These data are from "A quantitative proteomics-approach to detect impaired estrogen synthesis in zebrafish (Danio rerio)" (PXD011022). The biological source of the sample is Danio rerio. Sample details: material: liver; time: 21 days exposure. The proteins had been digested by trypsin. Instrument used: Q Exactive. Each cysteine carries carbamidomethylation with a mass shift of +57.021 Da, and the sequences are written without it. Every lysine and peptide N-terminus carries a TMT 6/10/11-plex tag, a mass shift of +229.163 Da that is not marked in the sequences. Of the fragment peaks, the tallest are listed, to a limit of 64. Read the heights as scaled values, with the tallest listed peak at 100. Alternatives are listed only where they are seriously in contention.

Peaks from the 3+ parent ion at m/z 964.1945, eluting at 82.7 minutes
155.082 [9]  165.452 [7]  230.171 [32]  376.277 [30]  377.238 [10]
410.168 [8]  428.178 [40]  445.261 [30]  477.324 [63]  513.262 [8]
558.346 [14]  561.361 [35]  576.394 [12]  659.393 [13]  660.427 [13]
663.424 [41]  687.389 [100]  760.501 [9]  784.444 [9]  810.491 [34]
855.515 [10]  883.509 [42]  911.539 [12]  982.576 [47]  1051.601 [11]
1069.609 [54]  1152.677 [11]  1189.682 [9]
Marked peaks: int PG = 155.082, tag ion = 230.171, y1 = 376.277, int PGSAD = 428.178, b2 = 445.261, y2 = 477.324, b3 = 558.346, y3 = 576.394, a4 = 659.393, y4 = 663.424, b4 = 687.389, b5 = 784.444, y5 = 810.491, a6 = 855.515, b6 = 883.509, y6 = 911.539, b7 = 982.576, b8-H2O = 1051.601, b8 = 1069.609, y8 = 1152.677
Plausible peptides:
1) SQLEPVVSPGSADLELQTFSVTK (0.99)
Molecular formula: C123[13C]8H214N28[15N]2O42
Calculated monoisotopic mass: 2889.5741 Da
Backbone bonds with an ion: 14 of 22
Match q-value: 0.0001
Taxon: Danio rerio